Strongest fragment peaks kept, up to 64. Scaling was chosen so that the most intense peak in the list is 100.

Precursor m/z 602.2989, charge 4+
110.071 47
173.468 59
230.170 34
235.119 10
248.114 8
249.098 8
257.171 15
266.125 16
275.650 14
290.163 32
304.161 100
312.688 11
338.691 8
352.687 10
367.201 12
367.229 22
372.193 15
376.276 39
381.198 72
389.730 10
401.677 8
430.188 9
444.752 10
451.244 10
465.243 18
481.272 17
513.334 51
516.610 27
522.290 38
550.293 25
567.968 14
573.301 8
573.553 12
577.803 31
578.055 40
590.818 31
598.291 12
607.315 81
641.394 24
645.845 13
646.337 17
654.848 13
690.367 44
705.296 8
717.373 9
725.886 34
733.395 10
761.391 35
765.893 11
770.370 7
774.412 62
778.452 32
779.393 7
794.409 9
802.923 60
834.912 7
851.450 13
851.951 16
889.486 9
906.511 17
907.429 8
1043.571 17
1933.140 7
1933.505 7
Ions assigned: 304.161 = b4-H3PO4^2+, 607.315 = b4-H3PO4, 381.198 = b6-H3PO4^2+, 774.412 = y11^2+, 802.923 = y12^2+, 513.334 = y2, 110.071 = H immonium, 690.367 = y9^2+, 578.055 = parent-H3PO4^4+ isotope, 376.276 = y1, 522.290 = y6^2+, 761.391 = b6-H3PO4, 230.170 = cleaved tag, 725.886 = y10^2+, 778.452 = y4, 590.818 = y7^2+, 577.803 = parent-H3PO4^4+, 516.610 = y11^3+, 550.293 = b3-H3PO4, 641.394 = y3, 367.229 = b1, 465.243 = b8-H3PO4^2+, 906.511 = y5, 481.272 = b2, 646.337 = y8-NH3^2+, 1043.571 = y6, 851.951 = y13^2+ isotope, 266.125 = int(QH), 257.171 = y2^2+, 567.968 = y13^3+, 275.650 = b3-H3PO4^2+, 654.848 = y8^2+, 851.450 = y13^2+, 312.688 = y3-NH3^2+, 389.730 = y4^2+, 352.687 = b5-H3PO4^2+, 430.188 = b6^2+, 889.486 = y5-NH3, 794.409 = y12-NH3^2+, 717.373 = y10-NH3^2+, 705.296 = b4, 401.677 = b5^2+
Proposed peptide: (tmt)-HNS(ph)GPGPAAQHHQHQHK(tmt) (prob. 0.99)
Modified residues: a TMT 6/10/11-plex tag on the N-terminus, phosphorylation on S3 and a TMT 6/10/11-plex tag on K17 | Elemental formula: C94[13C]8H155N34[15N]2O30P | Theoretical neutral mass: 2405.1657 Da | Cleavages seen: 15 of 16 | Residues whose order the peaks leave open: S3-G4

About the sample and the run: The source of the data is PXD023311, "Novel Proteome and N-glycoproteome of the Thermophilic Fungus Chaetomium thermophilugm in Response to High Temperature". Species sampled: Thermochaetoides thermophila. Conditions of this sample: strain: CGMCC 3.17990; material: mycelium; medium: CCM medium; time: 3 days growth; temperature: 30, 50 and 55 °C mixed in one TMT set; fraction: 3. The digestion used trypsin. For these measurements the instrument was Q Exactive Plus and fragmentation was done by HCD.